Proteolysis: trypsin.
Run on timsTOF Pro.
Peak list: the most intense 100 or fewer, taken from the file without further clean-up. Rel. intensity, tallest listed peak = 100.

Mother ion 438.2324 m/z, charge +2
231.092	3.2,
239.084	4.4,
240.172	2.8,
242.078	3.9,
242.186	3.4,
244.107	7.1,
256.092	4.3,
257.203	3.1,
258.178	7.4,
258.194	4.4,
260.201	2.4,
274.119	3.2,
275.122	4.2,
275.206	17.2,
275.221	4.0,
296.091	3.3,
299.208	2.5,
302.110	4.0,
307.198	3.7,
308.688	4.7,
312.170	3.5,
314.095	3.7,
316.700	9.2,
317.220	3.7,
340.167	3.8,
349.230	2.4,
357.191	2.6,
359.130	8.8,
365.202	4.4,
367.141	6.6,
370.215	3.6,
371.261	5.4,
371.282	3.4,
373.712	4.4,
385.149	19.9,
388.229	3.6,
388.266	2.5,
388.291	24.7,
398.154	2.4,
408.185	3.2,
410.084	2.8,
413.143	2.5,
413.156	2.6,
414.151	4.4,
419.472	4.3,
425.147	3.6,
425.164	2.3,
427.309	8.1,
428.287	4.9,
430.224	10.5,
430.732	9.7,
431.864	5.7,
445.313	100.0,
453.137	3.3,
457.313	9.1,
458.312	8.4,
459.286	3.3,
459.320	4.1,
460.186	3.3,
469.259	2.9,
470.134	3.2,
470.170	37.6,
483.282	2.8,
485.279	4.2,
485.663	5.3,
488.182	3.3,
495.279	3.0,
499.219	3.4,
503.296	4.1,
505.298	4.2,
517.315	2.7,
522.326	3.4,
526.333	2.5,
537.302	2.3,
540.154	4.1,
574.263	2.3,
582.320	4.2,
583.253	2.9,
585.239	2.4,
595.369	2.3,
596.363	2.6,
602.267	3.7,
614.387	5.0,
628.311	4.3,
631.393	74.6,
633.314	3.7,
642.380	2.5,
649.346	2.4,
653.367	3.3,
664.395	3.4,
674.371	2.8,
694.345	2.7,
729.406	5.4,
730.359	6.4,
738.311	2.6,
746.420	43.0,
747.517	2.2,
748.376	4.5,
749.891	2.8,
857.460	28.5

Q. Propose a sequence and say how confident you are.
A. EDWGLKK (0.99)

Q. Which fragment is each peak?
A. y(2)+ +KK = 275.21; y(3)+ +L = 388.29; y(4)+ +G = 445.31; y(5)+ +W = 631.39; y(6)+ +D = 746.42; y(6)++ = 373.71; b(4)+ = 488.18; y(2)-NH3+ = 258.18; y(3)-NH3+ = 371.26; y(4)-NH3+ = 428.29; y(6)-NH3++ = 365.20; b(3)-H2O+ = 413.14; b(4)-H2O+ = 470.17; b(5)-H2O+ = 583.25; a(4)+ = 460.19; LK internal = 242.19; WG internal = 244.11; GLK internal = 299.21; WGL internal = 357.19

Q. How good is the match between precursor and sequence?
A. A theoretical m/z of 438.2347 puts the error at -5.3 ppm.

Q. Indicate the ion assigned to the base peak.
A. The peak at m/z 445.313 belongs to y(4)+, i.e. the last 4 residues (GLKK), charge 1+.